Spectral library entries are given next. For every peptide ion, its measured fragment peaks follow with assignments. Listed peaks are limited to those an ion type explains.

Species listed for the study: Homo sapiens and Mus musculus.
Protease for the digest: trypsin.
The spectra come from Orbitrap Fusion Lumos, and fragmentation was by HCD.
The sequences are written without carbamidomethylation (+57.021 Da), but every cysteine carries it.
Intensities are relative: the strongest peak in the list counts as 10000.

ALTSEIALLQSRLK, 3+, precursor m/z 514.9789
```text
147.1129;827 = y1
157.1337;5571 = a2
185.1286;1887 = b2
187.1443;607 = int LT-CO
197.1286;572 = int LT-H2O
215.1391;511 = int LT
300.1193;685 = int TSE-H2O
318.1299;904 = int TSE
464.8010;617 = y8++
502.2510;467 = b5
503.3298;1086 = y4
508.9751;1519 = precursor-H2O+++
521.3431;1079 = y9++
585.8644;1176 = y10++
597.3247;484 = b6-H2O
629.3798;2969 = y11++
631.3887;2279 = y5
668.3607;751 = b7-H2O
679.9039;10000 = y12++
744.4727;2452 = y6
781.4461;533 = b8-H2O
857.5558;1844 = y7
928.5927;2815 = y8
1041.6757;587 = y9
```
Probability: 99%

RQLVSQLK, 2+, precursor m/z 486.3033
```text
147.1131;7854 = y1
260.1976;6270 = y2
475.2885;1233 = y4
477.7913;3548 = precursor-NH3++
497.3210;3456 = b4
566.3416;1289 = b5-H2O
584.3528;1939 = b5
684.4170;1591 = a6
712.4114;10000 = b6
797.4998;4578 = a7
825.4941;4471 = b7
```
Probability: 90%

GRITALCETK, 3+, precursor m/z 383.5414
```text
147.1129;1328 = y1
197.1035;1462 = b2-NH3
205.6293;424 = b4-H2O++
214.1300;1681 = b2
230.1502;996 = y2-H2O
248.1608;4189 = y2
262.0860;863 = int CE-CO
269.1211;519 = y4++
274.1225;552 = int LC
290.0809;1786 = int CE
299.2194;793 = a3
325.6629;434 = y5++
327.2142;886 = b3
359.1927;2617 = y3-H2O
373.1176;356 = int CET-H2O
377.2033;994 = y3
391.1285;1578 = int CET
400.2669;617 = a4
410.2513;1682 = b4-H2O
428.2618;2021 = b4
471.3040;5713 = a5
481.2882;729 = b5-H2O
499.2989;10000 = b5
519.2236;815 = y4-H2O
520.2081;727 = y4-NH3
537.2338;9155 = y4
584.3876;1304 = a6
612.3823;1649 = b6
650.3173;2245 = y5
721.3539;554 = y6
```
Probability: 99%

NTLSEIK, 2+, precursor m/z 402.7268
```text
147.1129;3386 = y1
187.1443;1124 = int TL-CO
188.1031;3137 = a2
197.1286;1720 = int TL-H2O
198.0875;798 = b2-H2O
199.0715;512 = b2-NH3
215.1392;451 = int TL
216.0981;1654 = b2
217.0821;1068 = int SE
242.1865;523 = y2-H2O
260.1972;5532 = y2
311.1719;604 = b3-H2O
312.1558;2277 = b3-NH3
329.1795;393 = b3
330.1664;1935 = int LSE
371.2302;764 = y3-H2O
389.2399;908 = y3
393.7218;888 = precursor-H2O++
394.2144;636 = precursor-NH3++
458.2613;421 = y4-H2O
476.2718;10000 = y4
571.3450;444 = y5-H2O
589.3555;6709 = y5
690.4030;1680 = y6
```
Probability: 99%

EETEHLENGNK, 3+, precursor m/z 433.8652
```text
147.1129;3225 = y1
231.0978;3281 = a2
241.0822;5547 = b2-H2O
249.0986;2532 = int EH-H2O
251.1505;1466 = int HL
261.1560;1152 = y2
267.1091;1757 = int EH
318.1776;2273 = y3
362.1828;1125 = int EHL-H2O
368.1567;3577 = int TEH
380.1935;1158 = int EHL
406.2068;10000 = y7++
415.1945;1093 = y4-NH3
432.2206;4932 = y4
461.7231;3513 = y8-H2O++
470.7282;1511 = y8++
481.2401;1241 = int TEHL
494.2367;1742 = int HLEN
512.2467;1311 = y9-H2O++
512.7419;1115 = y9-NH3++
521.2519;5801 = y9++
543.2526;1296 = y5-H2O
561.2628;5449 = y5
576.7679;1609 = y10-H2O++
608.2318;2063 = b5-H2O
674.3470;7466 = y6
721.3154;1481 = b6-H2O
811.4056;3535 = y7
```
Probability: 99%